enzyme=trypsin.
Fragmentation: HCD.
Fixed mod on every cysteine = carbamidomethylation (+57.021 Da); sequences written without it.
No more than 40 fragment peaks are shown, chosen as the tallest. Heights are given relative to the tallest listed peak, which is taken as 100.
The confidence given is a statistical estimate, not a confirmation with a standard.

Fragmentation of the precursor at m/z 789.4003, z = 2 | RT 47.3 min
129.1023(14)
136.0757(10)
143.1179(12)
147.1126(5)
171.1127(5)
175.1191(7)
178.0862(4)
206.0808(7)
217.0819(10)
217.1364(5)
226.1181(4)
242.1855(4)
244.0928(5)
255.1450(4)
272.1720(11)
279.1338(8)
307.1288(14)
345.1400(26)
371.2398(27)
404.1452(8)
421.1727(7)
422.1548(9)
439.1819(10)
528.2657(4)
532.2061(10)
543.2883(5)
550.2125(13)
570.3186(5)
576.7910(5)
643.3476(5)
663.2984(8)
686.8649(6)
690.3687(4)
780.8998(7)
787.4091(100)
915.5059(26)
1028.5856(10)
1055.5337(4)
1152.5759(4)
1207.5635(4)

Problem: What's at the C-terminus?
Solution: Arginine [R].

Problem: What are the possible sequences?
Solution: (ac)-YTDQLKPFGDVPR [confident, 99%]

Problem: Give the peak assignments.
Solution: y1 = 175.12 | y2 = 272.17 | y3 = 371.24 | y5 = 543.29 | y7 = 787.41 | y8 = 915.51 | y9 = 1028.59 | y12^2 = 686.86 | b1 = 206.08 | b2 = 307.13 | b3 = 422.15 | b4 = 550.21 | b5 = 663.30 | b10 = 1207.56 | y2-NH3 = 255.15 | y10-NH3^2 = 570.32 | b3-H2O = 404.15 | b4-H2O = 532.21 | a1 = 178.09 | a2 = 279.13 | int(TD) = 217.08 | int(LK) = 242.19 | int(DQ) = 244.09 | int(TDQ) = 345.14 | imm. Y = 136.08

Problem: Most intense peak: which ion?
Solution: Ion: y7. m/z: 787.4091. Corresponds to the last 7 residues (PFGDVPR), charge 1+.

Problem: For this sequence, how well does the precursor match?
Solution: By calculation the m/z is 789.4016, which means an error of -1.6 ppm.